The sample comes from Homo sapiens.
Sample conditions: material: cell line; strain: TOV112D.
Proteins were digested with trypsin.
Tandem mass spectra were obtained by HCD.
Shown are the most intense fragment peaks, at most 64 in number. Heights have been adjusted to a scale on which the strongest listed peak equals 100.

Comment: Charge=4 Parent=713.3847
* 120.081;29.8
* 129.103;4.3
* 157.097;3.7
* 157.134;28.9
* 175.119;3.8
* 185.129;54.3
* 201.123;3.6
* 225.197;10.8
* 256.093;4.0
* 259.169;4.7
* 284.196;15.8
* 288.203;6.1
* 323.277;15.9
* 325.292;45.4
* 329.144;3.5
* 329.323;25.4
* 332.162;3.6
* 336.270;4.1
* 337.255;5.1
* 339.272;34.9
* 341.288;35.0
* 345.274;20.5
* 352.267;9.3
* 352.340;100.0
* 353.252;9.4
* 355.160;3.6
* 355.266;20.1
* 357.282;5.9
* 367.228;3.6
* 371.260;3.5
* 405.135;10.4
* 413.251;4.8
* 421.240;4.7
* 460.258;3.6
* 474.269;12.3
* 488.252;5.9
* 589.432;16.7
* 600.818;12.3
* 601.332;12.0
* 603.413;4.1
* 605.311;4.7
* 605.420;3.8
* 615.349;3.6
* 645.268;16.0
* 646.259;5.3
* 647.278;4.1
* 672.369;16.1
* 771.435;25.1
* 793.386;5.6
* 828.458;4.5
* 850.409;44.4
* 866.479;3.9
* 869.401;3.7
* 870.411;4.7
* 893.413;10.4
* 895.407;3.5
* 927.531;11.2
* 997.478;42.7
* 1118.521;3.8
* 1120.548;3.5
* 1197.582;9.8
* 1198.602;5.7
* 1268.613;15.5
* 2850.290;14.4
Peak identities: 175.119 is y1; 288.203 is y2; 474.269 is y4; 605.311 is y5; 793.386 is y7; 850.409 is y8; 997.478 is y9; 1197.582 is y11; 1268.613 is y12; 185.129 is b2; 284.196 is b3; 615.349 is b6; 672.369 is b7; 771.435 is b8; 157.134 is a2; 329.144 is internal-GVGD; 332.162 is internal-PYA; 488.252 is internal-PYAGV; 601.332 is internal-PYAGVL; 120.081 is imm F
Hits:
1. ALVPYAGVLAVGVGDTVASIFGSTMGEIR (high, 99%)
Chemical formula: C128H208N32O39S; Error: +3.5 ppm; Explained intensity: 39%; Bond coverage: 14 of 28; Protein match: Dolichol kinase (DOLK, Q9UPQ8); Residues: 437-465; Organism: Homo sapiens; Precursor neutral mass: 2849.510 Da